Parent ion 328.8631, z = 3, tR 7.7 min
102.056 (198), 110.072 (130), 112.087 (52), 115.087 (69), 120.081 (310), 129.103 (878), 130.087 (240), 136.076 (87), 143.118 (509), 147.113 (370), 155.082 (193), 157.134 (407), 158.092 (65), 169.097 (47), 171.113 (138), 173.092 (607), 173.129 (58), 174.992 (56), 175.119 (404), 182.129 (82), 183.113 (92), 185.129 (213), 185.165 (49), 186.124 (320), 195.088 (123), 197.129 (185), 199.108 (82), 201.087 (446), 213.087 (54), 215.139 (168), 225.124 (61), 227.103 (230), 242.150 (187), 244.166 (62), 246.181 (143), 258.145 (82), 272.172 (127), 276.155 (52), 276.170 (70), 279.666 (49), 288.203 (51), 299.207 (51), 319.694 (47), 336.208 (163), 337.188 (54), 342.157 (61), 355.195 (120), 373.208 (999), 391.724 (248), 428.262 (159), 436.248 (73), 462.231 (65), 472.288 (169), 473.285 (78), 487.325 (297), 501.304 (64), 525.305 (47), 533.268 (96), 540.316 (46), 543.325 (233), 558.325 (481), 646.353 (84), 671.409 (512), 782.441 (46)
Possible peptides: {"LAELGKPEK": "65%", "IAELGKPEK": "35%"}
Leucine and isoleucine cannot be told apart here.
Fragment annotation for the leading candidate:
ion	m/z
y3	373.21
y1-H2O	129.10
y6	671.41
y5	558.33
a2	157.13
y1	147.11
y7-H2O++	391.72
y1-NH3	130.09
b2	185.13
imm(E)	102.06
y4-H2O++	242.15
y6++	336.21
y3-H2O	355.20
y2-H2O	258.15
y8++	436.25
y4	501.30
y2	276.16
int. LGK	299.21
y5++	279.67
y5-H2O	540.32
y7-H2O	782.44

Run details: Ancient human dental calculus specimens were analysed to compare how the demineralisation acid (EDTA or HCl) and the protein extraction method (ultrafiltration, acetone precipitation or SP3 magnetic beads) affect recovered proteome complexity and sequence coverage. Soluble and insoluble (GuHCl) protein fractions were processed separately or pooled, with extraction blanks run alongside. Sample conditions: organism: Homo sapiens; material: ancient dental calculus; protein fraction: insoluble (GuHCl). Enzymatic digestion was performed using trypsin.